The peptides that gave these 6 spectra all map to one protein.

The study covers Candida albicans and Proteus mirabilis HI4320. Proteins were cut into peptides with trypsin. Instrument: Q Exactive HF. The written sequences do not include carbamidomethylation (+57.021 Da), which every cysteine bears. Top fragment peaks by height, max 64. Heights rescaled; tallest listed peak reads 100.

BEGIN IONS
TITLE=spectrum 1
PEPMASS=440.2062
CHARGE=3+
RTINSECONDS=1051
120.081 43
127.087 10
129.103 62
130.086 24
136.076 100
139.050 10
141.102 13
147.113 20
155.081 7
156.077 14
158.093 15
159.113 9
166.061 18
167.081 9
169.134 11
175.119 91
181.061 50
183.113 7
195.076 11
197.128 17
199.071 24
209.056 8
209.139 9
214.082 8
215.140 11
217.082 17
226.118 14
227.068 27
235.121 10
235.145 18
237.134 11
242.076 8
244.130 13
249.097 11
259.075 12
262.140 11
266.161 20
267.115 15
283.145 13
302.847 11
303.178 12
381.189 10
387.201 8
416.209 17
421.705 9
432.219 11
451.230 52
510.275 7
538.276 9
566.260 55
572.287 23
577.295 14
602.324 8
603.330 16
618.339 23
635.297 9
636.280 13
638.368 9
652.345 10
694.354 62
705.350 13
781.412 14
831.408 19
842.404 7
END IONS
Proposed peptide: EDGSVHKDFER 0.99
Labelled peaks: 120.081 = imm F, 158.093 = y1-NH3, 175.119 = y1, 217.082 = a2, 226.118 = y3++, 227.068 = b2-H2O, 244.130 = internal GSV, 381.189 = internal HKD, 416.209 = y6++, 451.230 = y3, 566.260 = y4, 694.354 = y5, 831.408 = y6

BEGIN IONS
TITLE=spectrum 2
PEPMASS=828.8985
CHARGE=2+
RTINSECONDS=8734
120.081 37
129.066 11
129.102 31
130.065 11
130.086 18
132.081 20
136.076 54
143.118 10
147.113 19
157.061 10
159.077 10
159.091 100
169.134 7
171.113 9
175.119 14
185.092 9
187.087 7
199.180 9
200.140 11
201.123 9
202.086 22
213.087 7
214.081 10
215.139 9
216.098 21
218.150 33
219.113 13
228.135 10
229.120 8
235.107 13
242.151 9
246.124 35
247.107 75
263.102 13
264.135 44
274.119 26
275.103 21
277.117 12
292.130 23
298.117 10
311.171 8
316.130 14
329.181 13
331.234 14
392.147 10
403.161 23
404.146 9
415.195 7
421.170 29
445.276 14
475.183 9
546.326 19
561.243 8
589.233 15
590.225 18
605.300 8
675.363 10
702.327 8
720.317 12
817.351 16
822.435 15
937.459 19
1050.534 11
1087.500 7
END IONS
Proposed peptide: QYEWLDFETNIAK 0.99
Labelled peaks: 120.081 = imm F, 129.102 = y1-H2O, 130.086 = y1-NH3, 136.076 = imm Y, 147.113 = y1, 159.091 = imm W, 200.140 = y2-H2O, 201.123 = y2-NH3, 216.098 = internal TN, 218.150 = y2, 228.135 = internal NI, 229.120 = internal LD, 235.107 = internal DF-CO, 263.102 = internal DF, 264.135 = a2, 274.119 = b2-H2O, 275.103 = b2-NH3, 277.117 = internal FE, 292.130 = b2, 298.117 = internal EW-H2O, 316.130 = internal EW, 329.181 = y6-H2O++, 331.234 = y3, 392.147 = internal DFE, 403.161 = b3-H2O, 404.146 = b3-NH3, 415.195 = internal WLD, 421.170 = b3, 445.276 = y4, 546.326 = y5, 589.233 = b4-H2O, 590.225 = b4-NH3, 675.363 = y6, 702.327 = b5-H2O, 817.351 = b6-H2O, 822.435 = y7, 937.459 = y8, 1050.534 = y9

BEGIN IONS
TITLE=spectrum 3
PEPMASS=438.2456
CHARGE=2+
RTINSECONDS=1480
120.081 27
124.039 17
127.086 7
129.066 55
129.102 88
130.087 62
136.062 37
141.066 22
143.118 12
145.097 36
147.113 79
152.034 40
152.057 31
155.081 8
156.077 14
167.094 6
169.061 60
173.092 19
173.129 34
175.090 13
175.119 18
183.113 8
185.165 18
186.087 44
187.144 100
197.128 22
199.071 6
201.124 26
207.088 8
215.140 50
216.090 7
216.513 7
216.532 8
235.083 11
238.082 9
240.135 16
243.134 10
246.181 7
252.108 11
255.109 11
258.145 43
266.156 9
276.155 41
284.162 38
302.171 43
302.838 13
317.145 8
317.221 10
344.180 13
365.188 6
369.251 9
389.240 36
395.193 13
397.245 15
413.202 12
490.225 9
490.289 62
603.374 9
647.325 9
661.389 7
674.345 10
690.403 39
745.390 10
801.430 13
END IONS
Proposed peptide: GQSITLEK 0.99
Labelled peaks: 129.102 = y1-H2O, 130.087 = y1-NH3, 147.113 = y1, 169.061 = b2-NH3, 186.087 = b2, 255.109 = b3-H2O, 258.145 = y2-H2O, 276.155 = y2, 284.162 = internal SIT-H2O, 302.171 = internal SIT, 344.180 = internal TLE, 389.240 = y3, 490.289 = y4, 603.374 = y5, 690.403 = y6, 801.430 = y7-NH3

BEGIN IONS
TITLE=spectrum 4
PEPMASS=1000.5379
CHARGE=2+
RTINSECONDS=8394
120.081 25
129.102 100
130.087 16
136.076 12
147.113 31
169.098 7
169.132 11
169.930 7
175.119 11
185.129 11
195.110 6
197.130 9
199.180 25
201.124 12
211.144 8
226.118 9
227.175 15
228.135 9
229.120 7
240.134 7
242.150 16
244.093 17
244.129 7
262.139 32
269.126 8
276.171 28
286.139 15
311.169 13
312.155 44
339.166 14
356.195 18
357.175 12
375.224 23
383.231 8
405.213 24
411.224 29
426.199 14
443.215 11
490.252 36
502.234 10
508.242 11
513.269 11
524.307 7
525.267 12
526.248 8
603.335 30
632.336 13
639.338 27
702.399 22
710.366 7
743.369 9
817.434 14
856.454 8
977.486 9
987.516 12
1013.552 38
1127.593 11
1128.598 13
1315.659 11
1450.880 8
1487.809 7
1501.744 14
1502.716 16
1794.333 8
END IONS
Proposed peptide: FKENLQLNPVDVIDLDK 0.99
Labelled peaks: 120.081 = imm F, 129.102 = y1-H2O, 130.087 = y1-NH3, 147.113 = y1, 244.129 = y2-H2O, 262.139 = y2, 276.171 = b2, 311.169 = internal NPV, 312.155 = internal PVD, 339.166 = internal ENL-H2O, 356.195 = internal NLQ, 357.175 = internal ENL, 375.224 = y3, 405.213 = b3, 411.224 = internal PVDV, 426.199 = internal NPVD, 443.215 = internal DVID, 490.252 = y4, 502.234 = b4-NH3, 524.307 = internal PVDVI, 603.335 = y5, 632.336 = b5, 639.338 = internal PVDVID, 702.399 = y6, 743.369 = b6-NH3, 817.434 = y7, 856.454 = b7-NH3, 1013.552 = y9, 1127.593 = y10, 1128.598 = y10 13C

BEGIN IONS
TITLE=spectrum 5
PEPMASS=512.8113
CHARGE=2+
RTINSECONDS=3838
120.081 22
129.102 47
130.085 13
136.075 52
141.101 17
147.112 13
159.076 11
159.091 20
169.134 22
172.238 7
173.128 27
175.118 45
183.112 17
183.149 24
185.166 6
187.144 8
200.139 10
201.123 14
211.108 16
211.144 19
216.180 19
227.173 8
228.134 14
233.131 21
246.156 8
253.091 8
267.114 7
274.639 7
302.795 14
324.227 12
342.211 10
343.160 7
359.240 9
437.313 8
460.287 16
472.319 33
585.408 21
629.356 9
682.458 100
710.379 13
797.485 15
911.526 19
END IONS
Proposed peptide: INDPIIIAR 0.99
Labelled peaks: 175.118 = y1, 200.139 = a2, 211.108 = b2-NH3, 228.134 = b2, 246.156 = y2, 324.227 = internal PII, 342.211 = y3-NH3, 343.160 = b3, 359.240 = y3, 437.313 = internal PIII, 472.319 = y4, 585.408 = y5, 682.458 = y6, 797.485 = y7, 911.526 = y8

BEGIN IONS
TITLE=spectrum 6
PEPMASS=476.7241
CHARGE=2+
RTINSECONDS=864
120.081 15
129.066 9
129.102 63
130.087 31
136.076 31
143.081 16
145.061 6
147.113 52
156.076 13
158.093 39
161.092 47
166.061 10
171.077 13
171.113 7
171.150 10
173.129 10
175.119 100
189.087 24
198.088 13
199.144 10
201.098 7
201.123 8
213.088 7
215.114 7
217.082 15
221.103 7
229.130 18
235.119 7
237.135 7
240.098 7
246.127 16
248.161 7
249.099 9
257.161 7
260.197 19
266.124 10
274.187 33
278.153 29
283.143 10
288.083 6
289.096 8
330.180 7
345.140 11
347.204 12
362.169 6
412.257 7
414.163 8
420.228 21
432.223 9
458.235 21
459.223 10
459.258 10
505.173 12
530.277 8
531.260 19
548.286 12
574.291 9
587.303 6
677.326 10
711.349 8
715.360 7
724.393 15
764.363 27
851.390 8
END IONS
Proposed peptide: TSSEQCIK 0.99
Labelled peaks: 129.102 = y1-H2O, 130.087 = y1-NH3, 147.113 = y1, 161.092 = a2, 171.077 = b2-H2O, 189.087 = b2, 260.197 = y2, 345.140 = internal SEQ, 420.228 = y3, 505.173 = internal SEQC, 530.277 = y4-H2O, 531.260 = y4-NH3, 548.286 = y4, 677.326 = y5, 764.363 = y6, 851.390 = y7

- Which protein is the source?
  Phage protein (PMI3474, B4F2P1, Proteus mirabilis).

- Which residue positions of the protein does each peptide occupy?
  EDGSVHKDFER (122-132), FKENLQLNPVDVIDLDK (146-162), TSSEQCIK (214-221), GQSITLEK (254-261), QYEWLDFETNIAK (305-317), INDPIIIAR (349-357).

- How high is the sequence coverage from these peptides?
  18% (66 of 364 residues).